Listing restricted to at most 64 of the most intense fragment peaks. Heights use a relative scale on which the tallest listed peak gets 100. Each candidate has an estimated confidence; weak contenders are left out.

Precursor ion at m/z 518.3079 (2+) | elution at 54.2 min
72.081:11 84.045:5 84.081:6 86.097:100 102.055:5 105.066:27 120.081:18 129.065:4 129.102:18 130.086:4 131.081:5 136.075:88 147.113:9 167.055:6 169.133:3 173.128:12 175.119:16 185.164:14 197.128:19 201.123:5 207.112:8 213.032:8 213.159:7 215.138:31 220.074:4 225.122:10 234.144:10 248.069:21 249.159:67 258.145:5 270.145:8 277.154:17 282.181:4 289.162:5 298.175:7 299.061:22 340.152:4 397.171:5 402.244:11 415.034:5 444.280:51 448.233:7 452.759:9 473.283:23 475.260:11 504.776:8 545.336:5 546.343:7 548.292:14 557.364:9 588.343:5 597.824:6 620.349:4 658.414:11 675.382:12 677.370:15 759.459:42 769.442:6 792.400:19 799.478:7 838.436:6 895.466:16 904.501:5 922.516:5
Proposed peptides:
1) LYTTLPLSK (confident)
Modifications: none; Elemental formula: C49H82N10O14; Theoretical neutral mass: 1034.6012 Da; Error: +0.0 ppm; Share of listed intensity explained: 55%; Backbone bonds with an ion: 7 of 8; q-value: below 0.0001; From protein: Eukaryotic translation initiation factor 3 subunit L (100114220, A0A7M7G384); Species: Nasonia vitripennis; Neutral mass: 1034.601 Da
Assigned peaks:
mz,ion
84.08,K-NH3 immonium
86.10,L/I immonium
129.10,y1-H2O
130.09,y1-NH3
136.08,Y immonium
147.11,y1
173.13,int. LS-CO
197.13,int. TL-H2O
201.12,int. LS
215.14,int. TL
234.14,y2
249.16,a2
277.15,b2
298.18,int. PLS
444.28,y4
452.76,y8-H2O 2+
557.36,y5
658.41,y6
759.46,y7
922.52,y8
Probable second peptide in the scan: SC(+57.02)LVSLGYSIGKDR, charge 3, m/z 518.94; its peaks: y1 175.12, b2 248.07, y4 475.26, y5 588.34, y7 838.44, y8 895.47

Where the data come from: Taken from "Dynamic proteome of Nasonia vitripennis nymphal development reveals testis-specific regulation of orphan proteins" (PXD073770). Species of origin: Nasonia vitripennis. The digesting enzyme was trypsin. Recorded on Q Exactive HF.